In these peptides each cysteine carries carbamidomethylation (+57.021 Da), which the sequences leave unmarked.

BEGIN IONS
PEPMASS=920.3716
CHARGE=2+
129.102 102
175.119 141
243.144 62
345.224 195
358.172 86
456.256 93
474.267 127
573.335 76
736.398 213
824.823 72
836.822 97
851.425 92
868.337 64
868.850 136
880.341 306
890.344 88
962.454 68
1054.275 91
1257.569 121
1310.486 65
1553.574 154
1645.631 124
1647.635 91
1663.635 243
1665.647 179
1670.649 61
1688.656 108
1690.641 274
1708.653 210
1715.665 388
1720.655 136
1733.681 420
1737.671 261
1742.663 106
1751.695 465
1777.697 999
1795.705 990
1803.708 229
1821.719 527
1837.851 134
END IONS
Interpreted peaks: y1 +R = 175.119, y3 +GL = 345.224, y4 +E = 474.267, y5 +V = 573.335, y6 +Y = 736.398, y7 +D = 851.425, b2 +NK = 243.144, y4-H2O = 456.256, y8-H2O = 962.454, y14-NH3 = 1708.653
First choice: NKDQGTYEDYVEGLR with an iron(III) ion in place of three protons (+52.911 Da) (unlocalised)
ID confidence: 90%
Source protein: Myosin light polypeptide 6 (Myl6, Q60605) | Precursor neutral mass: 1838.729 Da

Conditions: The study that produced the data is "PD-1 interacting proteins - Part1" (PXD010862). The sample was prepared from Mus musculus. Recorded for this sample: material: CD4+ effector T cells; extract: Strep-Tactin affinity purification of PD-1 complexes. Proteolytic enzyme: trypsin. Source instrument: Orbitrap Fusion Lumos. Note that fragments of known charge are reported as if singly charged.